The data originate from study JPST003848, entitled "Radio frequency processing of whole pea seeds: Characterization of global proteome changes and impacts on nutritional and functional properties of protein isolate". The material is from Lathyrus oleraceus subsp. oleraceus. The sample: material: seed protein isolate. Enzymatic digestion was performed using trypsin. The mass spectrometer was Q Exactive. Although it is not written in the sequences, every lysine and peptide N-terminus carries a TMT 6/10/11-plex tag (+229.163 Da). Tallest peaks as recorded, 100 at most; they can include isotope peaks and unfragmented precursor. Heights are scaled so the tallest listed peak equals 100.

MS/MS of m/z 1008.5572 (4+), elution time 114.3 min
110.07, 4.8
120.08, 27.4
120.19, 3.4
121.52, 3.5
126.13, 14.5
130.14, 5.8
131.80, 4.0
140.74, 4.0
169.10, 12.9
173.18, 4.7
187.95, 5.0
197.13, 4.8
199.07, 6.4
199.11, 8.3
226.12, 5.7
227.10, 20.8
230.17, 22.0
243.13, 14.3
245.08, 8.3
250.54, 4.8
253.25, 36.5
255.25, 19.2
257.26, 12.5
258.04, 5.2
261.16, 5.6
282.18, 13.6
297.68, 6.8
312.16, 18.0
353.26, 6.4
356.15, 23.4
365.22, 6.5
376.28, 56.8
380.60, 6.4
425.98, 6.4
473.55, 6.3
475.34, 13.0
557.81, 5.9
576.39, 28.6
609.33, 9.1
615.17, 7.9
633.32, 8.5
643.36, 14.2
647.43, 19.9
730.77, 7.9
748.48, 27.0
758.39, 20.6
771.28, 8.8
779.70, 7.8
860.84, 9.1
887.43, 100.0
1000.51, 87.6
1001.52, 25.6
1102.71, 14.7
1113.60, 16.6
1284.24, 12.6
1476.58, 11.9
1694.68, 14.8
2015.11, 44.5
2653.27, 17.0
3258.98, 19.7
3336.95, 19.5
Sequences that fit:
* IDNADELLESFLESFPEEPALVQLQLLTATVK (confidence 90%)
Modified residues: only the fixed ones
Elemental formula: C178[13C]8H298N38[15N]2O58
Error: +4.7 ppm
Backbone bonds with an ion: 11 of 31
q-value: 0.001
Precursor neutral mass: 4030.200 Da
Order not shown by the fragments: I1-A4, E9-L24, Q25-L27
Labelled peaks:
376.28: y1
475.34: y2
576.39: y3
647.43: y4
748.48: y5
1102.71: y8
643.36: b4
758.39: b5
887.43: b6
1000.51: b7
1113.60: b8
169.10: internal PA
199.11: internal PE-CO
227.10: internal PE
243.13: internal EL
245.08: internal DE
261.16: internal FL
282.18: internal PAL
356.15: internal PEE
120.08: immonium F
230.17: cleaved tag
126.13: reporter ion
130.14: reporter ion
1001.52: b7 13C